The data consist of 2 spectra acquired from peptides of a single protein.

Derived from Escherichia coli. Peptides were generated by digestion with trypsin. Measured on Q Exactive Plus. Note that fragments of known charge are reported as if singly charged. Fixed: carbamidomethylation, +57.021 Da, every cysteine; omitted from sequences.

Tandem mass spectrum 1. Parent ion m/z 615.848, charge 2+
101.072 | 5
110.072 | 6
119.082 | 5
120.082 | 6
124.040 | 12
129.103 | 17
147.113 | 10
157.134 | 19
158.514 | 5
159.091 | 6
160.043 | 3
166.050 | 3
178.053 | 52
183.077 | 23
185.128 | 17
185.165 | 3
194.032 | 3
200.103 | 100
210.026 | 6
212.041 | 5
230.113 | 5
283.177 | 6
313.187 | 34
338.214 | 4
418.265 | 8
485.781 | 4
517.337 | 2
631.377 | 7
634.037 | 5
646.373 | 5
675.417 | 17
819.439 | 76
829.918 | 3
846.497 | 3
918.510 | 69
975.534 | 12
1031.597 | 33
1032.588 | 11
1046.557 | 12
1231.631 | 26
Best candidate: AQIVGMNVGTLK
Confidence: firm
Runners-up: none
Assigned peaks: 147.113 y1 | 418.265 y4 | 517.337 y5 | 631.377 y6 | 819.439 y8 | 918.510 y9 | 1031.597 y10 | 200.103 b2 | 313.187 b3 | 129.103 y1-H2O | 183.077 b2-NH3 | 101.072 imm Q

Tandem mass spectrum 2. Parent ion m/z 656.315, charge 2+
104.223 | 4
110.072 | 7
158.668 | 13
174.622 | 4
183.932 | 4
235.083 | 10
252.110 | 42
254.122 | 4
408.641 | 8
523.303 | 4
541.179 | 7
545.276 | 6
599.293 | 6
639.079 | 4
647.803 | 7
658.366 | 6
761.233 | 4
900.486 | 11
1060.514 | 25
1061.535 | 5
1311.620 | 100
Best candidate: NHCEILQGNAR
Confidence: firm
Runners-up: none
Assigned peaks: 545.276 y5 | 658.366 y6 | 900.486 y8 | 1060.514 y9 | 599.293 y10(2+) | 252.110 b2 | 541.179 b4 | 235.083 b2-NH3 | 647.803 parent-NH3(2+) | 1311.620 parent | 110.072 imm H

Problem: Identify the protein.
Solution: Soluble pyridine nucleotide transhydrogenase (sthA, Q8X727).

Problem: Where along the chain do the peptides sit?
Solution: NHCEILQGNAR (108-118), AQIVGMNVGTLK (386-397).

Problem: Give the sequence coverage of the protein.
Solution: Coverage 5% (23/466 residues).